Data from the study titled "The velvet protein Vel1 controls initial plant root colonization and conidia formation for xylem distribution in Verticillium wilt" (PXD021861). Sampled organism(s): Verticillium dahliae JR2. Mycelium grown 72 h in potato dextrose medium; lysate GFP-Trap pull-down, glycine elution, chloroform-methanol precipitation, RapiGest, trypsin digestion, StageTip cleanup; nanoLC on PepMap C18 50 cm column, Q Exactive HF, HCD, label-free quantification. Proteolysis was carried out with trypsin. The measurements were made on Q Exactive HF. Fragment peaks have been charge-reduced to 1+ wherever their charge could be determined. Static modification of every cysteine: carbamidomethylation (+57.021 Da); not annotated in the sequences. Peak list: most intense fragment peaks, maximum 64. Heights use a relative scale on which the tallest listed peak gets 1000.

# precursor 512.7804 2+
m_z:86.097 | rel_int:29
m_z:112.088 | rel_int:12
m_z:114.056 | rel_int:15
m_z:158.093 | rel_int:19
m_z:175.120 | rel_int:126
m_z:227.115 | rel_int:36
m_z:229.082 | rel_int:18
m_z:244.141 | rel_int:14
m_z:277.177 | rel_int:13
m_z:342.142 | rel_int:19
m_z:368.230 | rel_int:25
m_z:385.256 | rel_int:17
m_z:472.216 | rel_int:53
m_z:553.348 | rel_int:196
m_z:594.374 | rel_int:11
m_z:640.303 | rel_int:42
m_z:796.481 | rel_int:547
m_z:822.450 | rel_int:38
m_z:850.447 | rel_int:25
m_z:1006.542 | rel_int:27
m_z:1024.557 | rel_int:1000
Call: (ac)-ADSRPAPLR (0.99)
Calculated mass: 1023.5461 Da; Precursor mass error: +0.1 ppm; Explained intensity: 96%; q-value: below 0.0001; Protein match: Thioredoxin domain-containing protein (BJF96_g930, A0A2J8EDF3); Position in protein: 2-10; Neutral mass: 1023.546 Da; Order not fixed by the main ion series: S3-R4, P5-A6, P7-L8
Peak labels: 1024.557 prec, 796.481 y7, 553.348 y5, 175.120 y1, 472.216 b4, 640.303 b6, 822.450 a8, 86.097 immonium L/I, 368.230 y3-NH3, 850.447 b8, 158.093 y1-NH3, 229.082 b2, 385.256 y3, 114.056 b1, 244.141 internal SR, 277.177 y5²⁺, 112.088 immonium R-NH3